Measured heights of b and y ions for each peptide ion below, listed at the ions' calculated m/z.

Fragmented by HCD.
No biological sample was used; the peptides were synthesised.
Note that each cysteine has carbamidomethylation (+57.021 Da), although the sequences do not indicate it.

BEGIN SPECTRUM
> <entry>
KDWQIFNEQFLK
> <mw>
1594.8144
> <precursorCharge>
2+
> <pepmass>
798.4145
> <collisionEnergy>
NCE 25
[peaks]
147.113:349 (y1)
244.129:276 (b2)
260.197:332 (y2)
407.265:227 (y3)
430.208:176 (b3)
531.256:51 (b8^2)
535.324:225 (y4)
558.267:148 (b4)
595.285:148 (b9^2)
664.366:97 (y5)
668.820:202 (b10^2)
671.351:495 (b5)
676.854:96 (y10^2)
725.362:67 (b11^2)
734.367:14 (y11^2)
778.409:339 (y6)
818.420:215 (b6)
925.478:999 (y7)
932.462:69 (b7)
1038.562:580 (y8)
1061.505:140 (b8)
1166.620:249 (y9)
1189.564:245 (b9)
1336.632:204 (b10)
1352.700:350 (y10)
1449.716:197 (b11)
1467.727:358 (y11)
END SPECTRUM

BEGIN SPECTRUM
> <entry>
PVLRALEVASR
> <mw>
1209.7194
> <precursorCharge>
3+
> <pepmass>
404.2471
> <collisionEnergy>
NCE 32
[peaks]
175.119:133 (y1)
197.128:81 (b2)
233.660:26 (b4^2)
262.151:45 (y2)
325.721:18 (b6^2)
333.188:132 (y3)
390.242:36 (b7^2)
432.257:120 (y4)
451.264:47 (y8^2)
507.806:773 (y9^2)
557.341:999 (y10^2)
561.299:77 (y5)
650.435:33 (b6)
674.383:25 (y6)
745.420:50 (y7)
779.477:61 (b7)
END SPECTRUM

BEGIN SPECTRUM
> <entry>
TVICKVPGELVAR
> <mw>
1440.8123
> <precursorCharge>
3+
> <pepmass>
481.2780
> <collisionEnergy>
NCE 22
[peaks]
201.123:270 (b2)
229.658:6 (y4^2)
246.156:15 (y2)
314.207:22 (b3)
345.224:32 (y3)
351.204:6 (b6^2)
371.216:150 (y7^2)
420.751:4 (y8^2)
458.309:30 (y4)
474.238:6 (b4)
484.798:47 (y9^2)
492.763:7 (b9^2)
549.305:5 (b10^2)
564.813:255 (y10^2)
587.351:7 (y5)
602.333:22 (b5)
621.355:999 (y11^2)
644.373:27 (y6)
670.890:26 (y12^2)
701.401:58 (b6)
741.425:228 (y7)
840.494:50 (y8)
968.589:28 (y9)
END SPECTRUM

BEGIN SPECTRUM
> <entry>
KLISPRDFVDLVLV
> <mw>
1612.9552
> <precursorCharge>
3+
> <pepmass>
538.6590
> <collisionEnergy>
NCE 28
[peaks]
118.086:156 (y1)
231.170:272 (y2)
242.186:7 (b2)
355.270:10 (b3)
442.302:5 (b4)
528.814:15 (b9^2)
538.311:11 (y9^2)
586.327:190 (b10^2)
586.837:104 (y10^2)
642.869:770 (b11^2)
692.403:999 (b12^2)
748.945:197 (b13^2)
810.483:3 (b7)
1056.620:3 (b9)
1171.647:9 (b10)
1284.731:33 (b11)
1383.799:9 (b12)
END SPECTRUM

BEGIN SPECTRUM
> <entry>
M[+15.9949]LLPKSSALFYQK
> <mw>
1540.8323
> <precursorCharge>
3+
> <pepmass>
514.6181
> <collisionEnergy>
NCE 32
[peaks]
147.113:322 (y1)
261.127:296 (b2)
275.171:194 (y2)
293.155:49 (y4^2)
349.697:42 (y5^2)
374.211:253 (b3)
438.235:374 (y3)
471.264:186 (b4)
536.295:104 (y9^2)
584.822:516 (y10^2)
585.303:999 (y4)
641.364:164 (y11^2)
686.391:23 (b6)
697.906:31 (y12^2)
698.387:299 (y5)
769.424:147 (y6)
773.423:17 (b7)
844.460:103 (b8)
856.456:152 (y7)
943.488:353 (y8)
957.544:28 (b9)
1071.583:73 (y9)
1104.612:15 (b10)
1168.636:61 (y10)
END SPECTRUM

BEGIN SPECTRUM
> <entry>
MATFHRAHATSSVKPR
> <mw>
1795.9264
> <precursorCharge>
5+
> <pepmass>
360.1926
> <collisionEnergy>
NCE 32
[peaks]
136.589:41 (y2^2)
175.119:586 (y1)
200.637:37 (y3^2)
203.085:32 (b2)
272.172:999 (y2)
293.687:43 (y5^2)
337.203:88 (y6^2)
372.684:27 (b6^2)
387.727:47 (y7^2)
400.267:390 (y3)
403.899:27 (y11^3)
449.585:126 (y12^3)
491.775:35 (y9^2)
498.608:115 (y13^3)
499.335:103 (y4)
586.367:188 (y5)
605.344:54 (y11^2)
673.399:260 (y6)
673.874:76 (y12^2)
774.447:154 (y7)
845.484:69 (y8)
END SPECTRUM

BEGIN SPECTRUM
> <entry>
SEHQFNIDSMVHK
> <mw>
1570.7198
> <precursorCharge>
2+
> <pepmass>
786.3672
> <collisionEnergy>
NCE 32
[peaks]
147.113:138 (y1)
217.082:70 (b2)
284.172:999 (y2)
354.141:872 (b3)
383.240:152 (y3)
482.199:692 (b4)
514.281:102 (y4)
601.313:418 (y5)
609.800:62 (y10^2)
629.268:274 (b5)
678.330:959 (y11^2)
716.340:224 (y6)
743.311:191 (b6)
829.424:145 (y7)
856.395:252 (b7)
943.467:396 (y8)
971.422:212 (b8)
1058.454:217 (b9)
1090.535:867 (y9)
1189.494:228 (b10)
1218.594:478 (y10)
1288.563:432 (b11)
END SPECTRUM

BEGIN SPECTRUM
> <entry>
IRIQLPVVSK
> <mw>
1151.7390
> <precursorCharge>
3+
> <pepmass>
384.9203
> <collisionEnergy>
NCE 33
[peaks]
147.113:181 (y1)
234.145:446 (y2)
256.171:88 (b4^2)
265.171:207 (y5^2)
270.192:199 (b2)
333.213:386 (y3)
383.277:157 (b3)
432.282:142 (y4)
511.335:999 (b4)
529.334:453 (y5)
624.419:185 (b5)
END SPECTRUM

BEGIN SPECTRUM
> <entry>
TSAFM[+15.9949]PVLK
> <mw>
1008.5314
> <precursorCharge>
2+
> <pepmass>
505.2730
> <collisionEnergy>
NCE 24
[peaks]
147.113:87 (y1)
189.087:490 (b2)
260.124:83 (b3)
260.197:59 (y2)
375.715:78 (y6^2)
407.193:36 (b4)
411.233:230 (y7^2)
454.749:175 (y8^2)
456.318:218 (y4)
554.228:39 (b5)
603.353:210 (y5)
750.422:546 (y6)
821.459:999 (y7)
863.433:35 (b8)
908.491:165 (y8)
END SPECTRUM

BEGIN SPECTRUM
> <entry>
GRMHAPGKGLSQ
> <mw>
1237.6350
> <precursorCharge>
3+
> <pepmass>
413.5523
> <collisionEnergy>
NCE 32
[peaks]
147.076:268 (y1)
214.130:120 (b2)
234.108:142 (y2)
241.618:508 (b4^2)
277.137:128 (b5^2)
343.695:187 (y7^2)
345.170:137 (b3)
354.174:18 (b7^2)
418.221:37 (b8^2)
446.732:181 (b9^2)
447.743:32 (y9^2)
482.229:999 (b4)
503.274:26 (b10^2)
532.309:80 (y5)
553.266:395 (b5)
589.330:146 (y6)
591.314:17 (y11^2)
686.383:389 (y7)
707.341:52 (b7)
835.436:22 (b8)
892.457:16 (b9)
END SPECTRUM

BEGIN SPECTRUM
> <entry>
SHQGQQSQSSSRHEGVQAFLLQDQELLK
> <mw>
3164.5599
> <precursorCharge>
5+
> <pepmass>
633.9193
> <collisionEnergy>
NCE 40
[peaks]
147.113:525 (y1)
187.144:52 (y3^2)
225.098:999 (b2)
260.197:217 (y2)
269.622:41 (b5^2)
333.651:39 (b6^2)
353.157:291 (b3)
373.281:125 (y3)
377.167:43 (b7^2)
410.178:69 (b4)
502.324:104 (y4)
538.237:132 (b5)
541.240:296 (b15^3)
574.263:191 (b16^3)
616.949:584 (b17^3)
630.382:125 (y5)
640.628:264 (b18^3)
666.295:72 (b6)
718.325:77 (b13^2)
727.346:90 (b20^3)
745.409:345 (y6)
753.327:34 (b7)
782.846:59 (b14^2)
811.357:209 (b15^2)
860.891:282 (b16^2)
873.468:243 (y7)
924.920:193 (b17^2)
960.439:177 (b18^2)
986.552:107 (y8)
1033.973:40 (b19^2)
END SPECTRUM

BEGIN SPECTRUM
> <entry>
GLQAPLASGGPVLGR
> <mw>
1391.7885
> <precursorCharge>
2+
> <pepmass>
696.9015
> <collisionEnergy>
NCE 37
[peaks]
171.113:326 (b2)
175.119:66 (y1)
232.140:95 (y2)
299.171:628 (b3)
328.198:31 (y7^2)
345.224:60 (y3)
370.208:137 (b4)
371.714:2 (y8^2)
444.293:6 (y4)
467.261:14 (b5)
512.301:66 (y11^2)
541.346:64 (y5)
547.819:5 (y12^2)
580.345:13 (b6)
598.367:70 (y6)
651.382:31 (b7)
655.389:185 (y7)
738.414:2 (b8)
742.421:331 (y8)
795.436:15 (b9)
813.458:358 (y9)
926.542:131 (y10)
1023.595:999 (y11)
1094.632:175 (y12)
1222.690:11 (y13)
END SPECTRUM